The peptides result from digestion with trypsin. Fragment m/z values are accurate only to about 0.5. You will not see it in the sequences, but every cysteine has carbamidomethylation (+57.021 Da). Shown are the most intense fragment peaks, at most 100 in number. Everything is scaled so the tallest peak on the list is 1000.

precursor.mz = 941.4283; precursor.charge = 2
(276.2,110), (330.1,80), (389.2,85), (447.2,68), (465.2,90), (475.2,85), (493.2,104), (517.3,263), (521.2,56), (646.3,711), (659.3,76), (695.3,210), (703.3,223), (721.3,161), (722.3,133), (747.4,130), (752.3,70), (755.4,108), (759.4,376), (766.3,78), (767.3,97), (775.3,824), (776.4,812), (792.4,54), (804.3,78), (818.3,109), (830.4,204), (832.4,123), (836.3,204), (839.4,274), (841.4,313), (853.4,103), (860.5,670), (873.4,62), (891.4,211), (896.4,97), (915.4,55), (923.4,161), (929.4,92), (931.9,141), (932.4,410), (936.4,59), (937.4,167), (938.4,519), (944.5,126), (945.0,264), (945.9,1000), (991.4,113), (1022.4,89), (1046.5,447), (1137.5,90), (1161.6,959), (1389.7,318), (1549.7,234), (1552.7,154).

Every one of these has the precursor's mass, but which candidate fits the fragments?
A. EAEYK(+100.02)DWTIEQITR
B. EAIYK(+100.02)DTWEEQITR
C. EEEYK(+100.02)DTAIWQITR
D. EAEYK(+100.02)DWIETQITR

The peptide is EAEYK(+100.02)DWTIEQITR (A). Match counts for b and y ions: 19 for A, 9 for B, 6 for C and 17 for D.

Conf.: probable
Matched peaks: y9 = 1161.6, y5 = 646.3, y7 = 860.5, y8 = 1046.5, parent-H2O²⁺ = 932.4, y6 = 759.4, y10 = 1389.7, y12²⁺ = 841.4, y4 = 517.3, b5-H2O = 703.3, y10²⁺ = 695.3, b6 = 836.3, b5 = 721.3, y11 = 1552.7, b11²⁺ = 747.4, y12-H2O²⁺ = 832.4, y2 = 276.2, b6-H2O = 818.3, b4 = 493.2, a4 = 465.2, b7 = 1022.4, y3 = 389.2, b4-H2O = 475.2, b3 = 330.1, b12²⁺ = 804.3